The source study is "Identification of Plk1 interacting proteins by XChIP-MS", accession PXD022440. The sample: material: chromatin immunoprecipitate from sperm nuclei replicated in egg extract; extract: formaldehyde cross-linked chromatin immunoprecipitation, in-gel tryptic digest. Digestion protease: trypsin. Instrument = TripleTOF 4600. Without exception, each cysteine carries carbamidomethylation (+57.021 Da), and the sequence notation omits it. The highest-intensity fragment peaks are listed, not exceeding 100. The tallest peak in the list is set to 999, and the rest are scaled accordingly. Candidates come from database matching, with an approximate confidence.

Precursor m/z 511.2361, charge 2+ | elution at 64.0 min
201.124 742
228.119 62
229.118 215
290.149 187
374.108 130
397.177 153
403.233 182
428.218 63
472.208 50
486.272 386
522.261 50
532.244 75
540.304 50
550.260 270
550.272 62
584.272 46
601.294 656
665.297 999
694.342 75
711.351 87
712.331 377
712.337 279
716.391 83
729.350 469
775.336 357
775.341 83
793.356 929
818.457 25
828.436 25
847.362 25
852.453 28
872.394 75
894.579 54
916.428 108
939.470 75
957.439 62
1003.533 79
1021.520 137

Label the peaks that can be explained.
201.124: a2+; 229.118: b2+; 290.149: y2+; 397.177: y6++; 403.233: y3+; 472.208: b4+; 486.272: y4-CH4SO+; 550.260: y4+; 665.297: y5+; 775.341: y6-H2O+; 793.356: y6+; 847.362: b7+

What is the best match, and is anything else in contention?
* DLQDM[Oxidation]LDR - 99%

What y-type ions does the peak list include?
y2, y3, y4, y5 and y6.

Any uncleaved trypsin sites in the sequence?
No.